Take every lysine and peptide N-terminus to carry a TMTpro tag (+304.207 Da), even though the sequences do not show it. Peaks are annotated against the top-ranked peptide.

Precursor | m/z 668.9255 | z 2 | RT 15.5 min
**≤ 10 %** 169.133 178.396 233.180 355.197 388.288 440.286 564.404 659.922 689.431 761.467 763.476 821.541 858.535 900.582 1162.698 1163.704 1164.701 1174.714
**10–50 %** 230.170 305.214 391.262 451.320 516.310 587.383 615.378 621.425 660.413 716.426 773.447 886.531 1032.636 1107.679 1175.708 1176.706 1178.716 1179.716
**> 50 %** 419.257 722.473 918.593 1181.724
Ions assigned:
cleaved tag 305.214
internal PVTG 355.197
a1 391.262
b1 419.257
y1 451.320
b2 516.310
y2 564.404
a3 587.383
b3 615.378
y3 621.425
precursor-18^2 659.922
precursor-17^2 660.413
b4 716.426
y4 722.473
b5 773.447
y5 821.541
a6 858.535
b6 886.531
y6-18 900.582
y6 918.593
Suggested sequence: NPVTGIK 99%
PTMs: only the fixed ones
Theoretical neutral mass: 1335.8371 Da
Precursor error: -0.5 ppm
Bonds covered: 6 of 6
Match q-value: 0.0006
Protein match: Inosine-5'-monophosphate dehydrogenase 4 (IMD4, P50094)
Species: Saccharomyces cerevisiae
Stretches of unproven order: none

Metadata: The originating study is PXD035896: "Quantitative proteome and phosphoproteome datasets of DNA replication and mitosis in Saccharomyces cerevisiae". In terms of species, the sample is from Saccharomyces cerevisiae. Sample conditions: strain: W303; material: cells; genotype: wild type; medium: YEPD (yeast extract, peptone, glucose); method: TMT isobaric labelling. Protease: trypsin. The technique used to fragment the peptides was HCD.